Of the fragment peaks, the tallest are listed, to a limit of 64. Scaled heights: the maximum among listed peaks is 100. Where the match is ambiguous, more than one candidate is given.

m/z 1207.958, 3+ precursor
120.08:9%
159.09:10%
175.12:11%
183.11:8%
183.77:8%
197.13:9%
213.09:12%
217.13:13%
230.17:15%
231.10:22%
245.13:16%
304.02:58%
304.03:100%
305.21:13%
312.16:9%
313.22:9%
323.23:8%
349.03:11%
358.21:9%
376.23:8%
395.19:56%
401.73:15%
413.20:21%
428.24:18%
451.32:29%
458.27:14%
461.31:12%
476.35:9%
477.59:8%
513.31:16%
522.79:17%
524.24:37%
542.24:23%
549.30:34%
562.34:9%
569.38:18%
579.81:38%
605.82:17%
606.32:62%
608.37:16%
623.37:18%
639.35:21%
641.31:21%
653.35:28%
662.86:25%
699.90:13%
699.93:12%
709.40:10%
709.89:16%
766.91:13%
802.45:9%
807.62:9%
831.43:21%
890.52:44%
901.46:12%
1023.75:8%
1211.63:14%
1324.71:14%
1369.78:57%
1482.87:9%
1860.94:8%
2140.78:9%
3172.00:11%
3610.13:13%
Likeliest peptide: (+304.21)-GVFHGIENFINEASYMSILGM(+15.99)TPGLGDK(+304.21) - 0.60; else (+304.21)-GVFHGIENFINEASYM(+15.99)SILGMTPGLGDK(+304.21) - 0.30
The site of the modification is ambiguous.
From protein: Glutamate dehydrogenase 1, mitochondrial (Glud1, P10860)
Organism: Rattus norvegicus
Measured neutral mass: 3620.852 Da
Fragment annotation, assuming the first:
* 451.32 = y1 +K(+304.21)
* 623.37 = y3 +GD
* 890.52 = y6 +PGL
* 461.31 = b2 +(+304.21)-GV
* 608.37 = b3 +F
* 802.45 = b5 +HG
* 401.73 = b5++
* 458.27 = b6++ +I
* 522.79 = b7++ +E
* 579.81 = b8++ +N
* 653.35 = b9++ +F
* 709.89 = b10++ +I
* 766.91 = b11++ +N
* 831.43 = b12++ +E
* 901.46 = b14-H2O++
* 120.08 = F immonium
* 305.21 = tag ion

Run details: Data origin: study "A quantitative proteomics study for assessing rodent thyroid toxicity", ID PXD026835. Species of origin: Rattus norvegicus. Recorded for this sample: strain: Wistar (RjHan:WI), male; material: liver; fraction: 1. Digest: trypsin. Recorded with HCD fragmentation (instrument: Q Exactive HF).